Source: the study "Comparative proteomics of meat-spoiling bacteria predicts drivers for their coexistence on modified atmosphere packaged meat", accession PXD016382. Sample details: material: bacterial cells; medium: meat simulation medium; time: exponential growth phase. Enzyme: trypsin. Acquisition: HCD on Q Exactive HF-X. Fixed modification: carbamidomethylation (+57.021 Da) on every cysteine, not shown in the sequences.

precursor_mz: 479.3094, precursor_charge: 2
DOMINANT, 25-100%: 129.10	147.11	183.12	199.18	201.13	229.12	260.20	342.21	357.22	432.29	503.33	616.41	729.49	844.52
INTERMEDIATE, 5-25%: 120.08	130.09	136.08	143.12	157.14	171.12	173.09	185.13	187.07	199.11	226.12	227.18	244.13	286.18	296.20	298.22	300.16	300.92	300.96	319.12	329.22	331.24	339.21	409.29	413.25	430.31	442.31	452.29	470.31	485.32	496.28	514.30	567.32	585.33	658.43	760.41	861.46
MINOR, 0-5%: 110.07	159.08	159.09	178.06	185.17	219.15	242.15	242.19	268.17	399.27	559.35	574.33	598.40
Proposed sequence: IDIIATAIK
Assignment confidence: fairly high
Modified residues: none | Mass error: +14.2 ppm | Explained intensity: 76% | Bonds covered: 8 of 8 | Precursor neutral mass: 956.604 Da | Residues the ladder does not order: none
Peak identities:
y1: 147.11
y2: 260.20
y3: 331.24
y4: 432.29
y5: 503.33
y6: 616.41
y7: 729.49
y8: 844.52
b2: 229.12
b3: 342.21
y1-H2O: 129.10
y1-NH3: 130.09
y2-H2O: 242.19
y5-H2O: 485.32
y6-H2O: 598.40
a2: 201.13
parent-H2O(2+): 470.31
internal IA-CO: 157.14
internal AT: 173.09
internal IA: 185.13
internal II-CO: 199.18
internal ATA-H2O: 226.12
internal II: 227.18
internal ATA: 244.13
internal IAT-H2O: 268.17
internal IAT: 286.18
internal IIA: 298.22
internal IATA: 357.22
internal IIAT: 399.27
internal DIIA: 413.25